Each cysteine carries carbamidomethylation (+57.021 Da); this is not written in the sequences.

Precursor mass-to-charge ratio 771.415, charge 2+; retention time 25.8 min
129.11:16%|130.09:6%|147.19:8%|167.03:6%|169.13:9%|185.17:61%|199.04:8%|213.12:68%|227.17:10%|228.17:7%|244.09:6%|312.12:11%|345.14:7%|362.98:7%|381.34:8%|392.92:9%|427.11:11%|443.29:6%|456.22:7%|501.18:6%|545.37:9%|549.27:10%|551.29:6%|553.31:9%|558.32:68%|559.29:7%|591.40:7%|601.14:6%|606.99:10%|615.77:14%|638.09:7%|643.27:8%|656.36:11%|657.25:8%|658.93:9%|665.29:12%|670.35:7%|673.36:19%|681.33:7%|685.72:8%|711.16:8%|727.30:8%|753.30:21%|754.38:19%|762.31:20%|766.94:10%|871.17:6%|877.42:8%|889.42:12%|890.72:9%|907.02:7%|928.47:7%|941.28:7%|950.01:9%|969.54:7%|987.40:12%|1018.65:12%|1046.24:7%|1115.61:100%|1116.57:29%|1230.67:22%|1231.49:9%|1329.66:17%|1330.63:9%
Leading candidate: LVVDPETDERLQK
Confidence: almost certain, 99%
PTMs: none; Theoretical neutral mass: 1540.8097 Da; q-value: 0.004; Measured neutral mass: 1540.815 Da; Termini: one end was not made by the enzyme; Residues the ladder does not order: L1-V2, E9-Q12
Peak identities: 129.11: y1-H2O, 147.19: y1, 185.17: a2, 213.12: b2, 312.12: b3, 427.11: b4, 549.27: y9-H2O(2+), 558.32: y9(2+), 606.99: y10-H2O(2+), 615.77: y10(2+), 656.36: y5-NH3 or y11-H2O(2+), 665.29: y11(2+), 673.36: y5, 754.38: b7, 762.31: precursor-H2O(2+), 889.42: y7, 1018.65: y8, 1115.61: y9, 1116.57: y9 M+1, 1230.67: y10, 1231.49: y10 M+1, 1329.66: y11, 1330.63: y11 M+1

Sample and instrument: The sample is from Sus scrofa domesticus. The study asks which proteins in seminal plasma extracellular vesicles relate to sperm motility in boars. Eight Duroc boars were split into high and low sperm motility groups (four each), and vesicle proteomes were compared by label-free LC-MS/MS alongside whole-transcriptome sequencing. Extracellular vesicles isolated by differential ultracentrifugation and 0.22 µm filtration; lysed in 8 M urea, trypsin digested; nano-LC C18 75 min gradient on UltiMate 3000 coupled to Orbitrap Fusion Lumos, positive mode, data-dependent acquisition. Recorded for this sample: strain: Duroc; material: seminal plasma extracellular vesicles; method: nano-LC C18, Orbitrap Fusion Lumos, positive mode, data-dependent acquisition. Enzyme used for proteolysis: trypsin. Precursor fragmentation: HCD. The fragment scans are low resolution (about ±0.5 m/z).